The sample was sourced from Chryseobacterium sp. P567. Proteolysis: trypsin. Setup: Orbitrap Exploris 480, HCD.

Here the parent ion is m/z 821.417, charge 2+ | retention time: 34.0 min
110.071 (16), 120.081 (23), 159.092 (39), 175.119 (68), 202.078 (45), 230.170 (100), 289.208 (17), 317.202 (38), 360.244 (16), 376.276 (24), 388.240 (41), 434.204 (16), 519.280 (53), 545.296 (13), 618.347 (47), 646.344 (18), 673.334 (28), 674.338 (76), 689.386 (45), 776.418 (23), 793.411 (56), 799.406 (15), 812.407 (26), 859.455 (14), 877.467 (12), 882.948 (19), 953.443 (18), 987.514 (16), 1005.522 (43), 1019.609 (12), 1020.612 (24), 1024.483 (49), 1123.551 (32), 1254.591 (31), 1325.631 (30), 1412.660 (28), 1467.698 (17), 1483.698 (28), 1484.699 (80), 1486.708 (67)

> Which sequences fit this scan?
(+229.16)-SAMVASTQWFER [99%]

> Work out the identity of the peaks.
y1 175.12, y7 953.44, y8 1024.48, y9 1123.55, y10 1254.59, y11 1325.63, b1 317.20, b2 388.24, b3 519.28, b4 618.35, b5 689.39, b6 776.42, b7 877.47, b8 1005.52, y3-NH3 434.20, b7-H2O 859.46, b8-H2O 987.51, a1 289.21, a2 360.24, p-H2O^2 812.41, immonium F 120.08, immonium W 159.09, whole tag 230.17

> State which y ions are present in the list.
y1, y7, y8, y9, y10 and y11.

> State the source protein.
Adenylosuccinate lyase (EU348_03110, A0A411DIM8, Chryseobacterium indologenes), residues 309 to 320; it is shared, with other genes numbering 4.

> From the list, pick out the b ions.
b1, b2, b3, b4, b5, b6, b7 and b8.